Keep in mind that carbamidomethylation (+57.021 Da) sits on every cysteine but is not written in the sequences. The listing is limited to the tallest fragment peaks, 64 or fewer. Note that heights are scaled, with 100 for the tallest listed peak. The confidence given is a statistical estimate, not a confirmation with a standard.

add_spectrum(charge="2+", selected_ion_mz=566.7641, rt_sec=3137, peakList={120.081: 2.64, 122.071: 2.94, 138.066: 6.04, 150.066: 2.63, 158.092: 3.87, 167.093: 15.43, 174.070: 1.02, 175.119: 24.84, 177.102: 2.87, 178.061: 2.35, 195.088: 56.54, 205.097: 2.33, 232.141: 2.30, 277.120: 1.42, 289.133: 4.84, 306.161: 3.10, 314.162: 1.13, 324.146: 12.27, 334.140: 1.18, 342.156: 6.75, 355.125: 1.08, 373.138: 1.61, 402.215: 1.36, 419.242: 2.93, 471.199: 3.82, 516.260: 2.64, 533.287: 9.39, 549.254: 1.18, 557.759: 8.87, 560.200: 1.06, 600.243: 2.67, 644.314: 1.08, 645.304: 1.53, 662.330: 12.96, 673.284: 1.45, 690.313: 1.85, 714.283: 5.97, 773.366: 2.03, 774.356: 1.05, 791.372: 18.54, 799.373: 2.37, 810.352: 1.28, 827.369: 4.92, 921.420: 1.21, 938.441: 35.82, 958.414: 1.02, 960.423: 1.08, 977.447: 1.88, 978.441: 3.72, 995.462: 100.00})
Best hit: HGFEENLMR - very high
Monoisotopic mass: 1131.5131 Da | Intensity explained: 93% | Organism: Bombyx mori | Precursor neutral mass: 1131.514 Da | Order not fixed by the main ion series: none
Assignments:
120.081,immonium F
158.092,y(1)-NH3
167.093,a(2)
175.119,y(1)
177.102,GF-CO internal
195.088,b(2)
205.097,GF internal
277.120,FE internal
289.133,y(2)-NH3
306.161,y(2)
314.162,a(3)
324.146,b(3)-H2O
334.140,GFE internal
342.156,b(3)
355.125,EEN-H2O internal
373.138,EEN internal
402.215,y(3)-NH3
419.242,y(3)
471.199,b(4)
516.260,y(4)-NH3
533.287,y(4)
557.759,precursor-H2O^2
600.243,b(5)
644.314,y(5)-H2O
645.304,y(5)-NH3
662.330,y(5)
714.283,b(6)
773.366,y(6)-H2O
791.372,y(6)
799.373,a(7)
827.369,b(7)
921.420,y(7)-NH3
938.441,y(7)
958.414,b(8)
977.447,y(8)-H2O
978.441,y(8)-NH3
995.462,y(8)

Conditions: The sample was sourced from Bombyx mori. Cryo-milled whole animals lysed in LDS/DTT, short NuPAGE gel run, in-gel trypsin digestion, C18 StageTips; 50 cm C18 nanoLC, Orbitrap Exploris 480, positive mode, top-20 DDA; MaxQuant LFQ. Experimental condition: material: whole animal; time: egg, freshly laid (white); stage: egg. The enzyme used for digestion was trypsin. Spectra were recorded on Orbitrap Exploris 480 using HCD fragmentation.